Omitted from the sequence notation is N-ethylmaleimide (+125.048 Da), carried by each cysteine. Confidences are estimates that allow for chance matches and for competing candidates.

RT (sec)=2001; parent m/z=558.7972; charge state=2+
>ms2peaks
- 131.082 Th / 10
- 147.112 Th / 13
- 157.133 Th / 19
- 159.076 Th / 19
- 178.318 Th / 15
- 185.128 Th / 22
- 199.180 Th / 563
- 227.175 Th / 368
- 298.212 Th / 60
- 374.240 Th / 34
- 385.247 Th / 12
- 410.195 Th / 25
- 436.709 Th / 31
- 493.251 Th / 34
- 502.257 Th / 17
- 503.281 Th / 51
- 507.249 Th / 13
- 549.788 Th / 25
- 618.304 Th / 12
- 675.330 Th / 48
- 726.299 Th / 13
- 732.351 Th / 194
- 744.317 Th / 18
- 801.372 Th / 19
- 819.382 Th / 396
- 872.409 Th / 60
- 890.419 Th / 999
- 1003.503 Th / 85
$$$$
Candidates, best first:
- LLASGGDEGGIK	confident
Mods: none | Elemental formula: C47H81N13O18 | Mass error: -2.2 ppm | Share of listed intensity explained: 98% | Backbone bonds with an ion: 9 of 11 | Neutral mass: 1115.580 Da | Peptide ends: one end was not made by the enzyme | Residues whose order the peaks leave open: G9-I11
Ions assigned: 147.112 y1; 374.240 y4; 503.281 y5; 618.304 y6; 675.330 y7; 732.351 y8; 819.382 y9; 410.195 y9(2+); 890.419 y10; 1003.503 y11; 502.257 y11(2+); 227.175 b2; 298.212 b3; 385.247 b4; 801.372 y9-H2O; 872.409 y10-H2O; 436.709 y10-H2O(2+); 493.251 y11-H2O(2+); 199.180 a2; 549.788 p-H2O(2+); 131.082 internal AS-CO; 157.133 internal LA-CO; 159.076 internal AS; 185.128 internal LA

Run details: Organisms in this study: Yarrowia lipolytica and Rhodotorula toruloides. Recorded for this sample: strain: IFO0880; material: cells; method: label-free data-dependent acquisition, Orbitrap Fusion Lumos. Proteins were cut into peptides with trypsin. Fragmentation type: HCD.